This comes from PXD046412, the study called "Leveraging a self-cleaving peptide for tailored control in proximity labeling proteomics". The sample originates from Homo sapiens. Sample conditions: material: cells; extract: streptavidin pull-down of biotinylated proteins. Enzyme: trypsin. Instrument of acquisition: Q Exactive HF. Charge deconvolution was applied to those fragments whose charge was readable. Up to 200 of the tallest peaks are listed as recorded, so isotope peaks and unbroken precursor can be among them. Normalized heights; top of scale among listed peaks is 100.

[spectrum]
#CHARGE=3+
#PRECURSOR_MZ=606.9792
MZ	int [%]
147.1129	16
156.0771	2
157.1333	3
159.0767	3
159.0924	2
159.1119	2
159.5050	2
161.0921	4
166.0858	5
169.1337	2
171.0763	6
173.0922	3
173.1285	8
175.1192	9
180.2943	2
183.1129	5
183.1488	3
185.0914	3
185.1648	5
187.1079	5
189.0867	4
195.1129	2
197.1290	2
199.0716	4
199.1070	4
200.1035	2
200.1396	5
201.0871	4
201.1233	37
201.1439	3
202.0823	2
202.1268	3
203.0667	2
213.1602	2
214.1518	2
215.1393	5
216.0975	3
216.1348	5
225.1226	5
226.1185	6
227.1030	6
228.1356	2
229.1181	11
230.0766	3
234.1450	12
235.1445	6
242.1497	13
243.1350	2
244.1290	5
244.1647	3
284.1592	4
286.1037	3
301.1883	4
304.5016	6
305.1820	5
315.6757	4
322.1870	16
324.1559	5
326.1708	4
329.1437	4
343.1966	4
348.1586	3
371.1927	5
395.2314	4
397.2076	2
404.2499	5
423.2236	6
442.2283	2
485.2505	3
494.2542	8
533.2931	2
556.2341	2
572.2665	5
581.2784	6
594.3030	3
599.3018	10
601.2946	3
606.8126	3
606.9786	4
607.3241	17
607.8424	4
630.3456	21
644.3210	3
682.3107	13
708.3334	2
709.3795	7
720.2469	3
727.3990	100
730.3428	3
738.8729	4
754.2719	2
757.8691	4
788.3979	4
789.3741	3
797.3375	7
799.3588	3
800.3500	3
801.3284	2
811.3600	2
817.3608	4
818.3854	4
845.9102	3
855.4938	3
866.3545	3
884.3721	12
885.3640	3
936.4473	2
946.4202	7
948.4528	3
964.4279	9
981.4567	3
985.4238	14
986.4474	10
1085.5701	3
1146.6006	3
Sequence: KDVNDTGSFKPPEVASK
Estimated confidence: 99%
Molecular formula: C79H127N21O28; Error: -0.1 ppm; From protein: Tight junction protein 1 (TJP1, Q07157); Location: 1283-1299; Neutral mass: 1817.916 Da; Order not fixed by the main ion series: N4-D5
Fragment assignments: 147.1129 = y1, 159.0767 = int(TG), 195.1129 = int(PP), 201.1233 = int(EV-28), 202.0823 = int(ND-28), 202.1268 = int(EV-28) isotope, 216.1348 = a2, 226.1185 = b2-18, 227.1030 = b2-17, 229.1181 = int(EV), 230.0766 = int(ND), 234.1450 = y2, 244.1290 = b2, 305.1820 = y3, 315.6757 = y6^2, 324.1559 = int(PPE), 326.1708 = b3-17, 329.1437 = int(DVN), 343.1966 = b3, 397.2076 = int(PEVA), 404.2499 = y4, 423.2236 = int(PPEV), 533.2931 = y5, 572.2665 = b5, 606.9786 = precursor^3, 630.3456 = y6, 709.3795 = y7-18, 727.3990 = y7, 730.3428 = b7, 738.8729 = y14^2, 757.8691 = b14^2, 788.3979 = y15^2, 789.3741 = a8, 799.3588 = b8-18, 800.3500 = b8-17, 817.3608 = b8, 845.9102 = y16^2, 855.4938 = y8, 936.4473 = a9, 946.4202 = b9-18, 964.4279 = b9, 1146.6006 = y11